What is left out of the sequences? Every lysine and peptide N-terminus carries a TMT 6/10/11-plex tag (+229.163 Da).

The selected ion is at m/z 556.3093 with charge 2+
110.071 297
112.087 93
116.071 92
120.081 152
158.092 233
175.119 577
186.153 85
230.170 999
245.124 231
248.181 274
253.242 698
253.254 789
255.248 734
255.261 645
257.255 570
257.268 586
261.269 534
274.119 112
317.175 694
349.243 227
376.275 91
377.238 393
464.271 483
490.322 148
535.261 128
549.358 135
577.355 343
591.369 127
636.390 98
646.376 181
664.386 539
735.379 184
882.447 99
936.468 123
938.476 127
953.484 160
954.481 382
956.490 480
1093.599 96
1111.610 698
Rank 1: FSISWSR, probability 98%
Molecular formula: C49[13C]4H79N12[15N]O13
Precursor error: +1.4 ppm
Cleavages seen: 5 of 6
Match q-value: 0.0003
Precursor neutral mass: 1110.604 Da
Residues the ladder does not order: W5-S6
Annotation:
m/z 230.170: intact tag
m/z 1111.610: parent
m/z 175.119: y(1)
m/z 664.386: b(4)
m/z 464.271: b(2)
m/z 377.238: b(1)
m/z 577.355: b(3)
m/z 158.092: y(1)-17
m/z 245.124: y(2)-17
m/z 349.243: a(1)
m/z 735.379: y(6)
m/z 646.376: b(4)-18
m/z 120.081: Imm-F
m/z 549.358: a(3)
m/z 535.261: y(4)
m/z 636.390: a(4)
m/z 112.087: Imm-R-17

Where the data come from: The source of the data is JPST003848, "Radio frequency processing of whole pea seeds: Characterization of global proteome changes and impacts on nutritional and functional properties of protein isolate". This sample is of Lathyrus oleraceus subsp. oleraceus origin. Experimental condition: material: seed protein isolate. The digestion used trypsin. Tandem mass spectra were obtained on Q Exactive.